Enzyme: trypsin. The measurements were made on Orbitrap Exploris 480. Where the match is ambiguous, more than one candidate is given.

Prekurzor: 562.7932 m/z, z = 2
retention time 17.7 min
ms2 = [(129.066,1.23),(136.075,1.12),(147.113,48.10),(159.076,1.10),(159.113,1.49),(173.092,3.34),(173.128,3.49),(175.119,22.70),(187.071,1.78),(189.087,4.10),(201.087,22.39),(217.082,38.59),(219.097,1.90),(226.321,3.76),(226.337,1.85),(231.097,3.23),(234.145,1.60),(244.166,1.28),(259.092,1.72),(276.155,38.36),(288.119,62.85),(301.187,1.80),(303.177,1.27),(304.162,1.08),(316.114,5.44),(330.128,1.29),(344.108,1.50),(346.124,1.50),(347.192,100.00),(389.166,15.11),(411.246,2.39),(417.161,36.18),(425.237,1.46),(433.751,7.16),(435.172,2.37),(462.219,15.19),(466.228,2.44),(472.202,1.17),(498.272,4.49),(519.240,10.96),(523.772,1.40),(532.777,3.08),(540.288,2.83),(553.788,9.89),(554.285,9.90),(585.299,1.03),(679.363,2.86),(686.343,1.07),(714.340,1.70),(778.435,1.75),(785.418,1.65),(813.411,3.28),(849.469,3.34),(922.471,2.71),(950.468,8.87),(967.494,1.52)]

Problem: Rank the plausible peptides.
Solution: EEAVREVHR
How sure: 0.99
Could also be: none

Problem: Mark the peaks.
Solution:
ion	m/z
y(1)+	175.119
y(3)+	411.246
y(4)+	540.288
y(7)++	433.751
y(8)++	498.272
b(2)+	259.092
b(3)+	330.128
b(5)+	585.299
b(6)+	714.340
b(7)+	813.411
b(8)+	950.468
y(5)-NH3+	679.363
y(6)-NH3+	778.435
y(7)-NH3+	849.469
y(7)-NH3++	425.237
a(2)+	231.097
a(6)+	686.343
a(7)+	785.418
a(8)+	922.471
prec-H2O++	553.788
prec-NH3++	554.285

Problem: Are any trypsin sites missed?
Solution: Cleavage did not occur after R5; the total is 1.

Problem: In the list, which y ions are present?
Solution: y1, y3, y4, y7 and y8.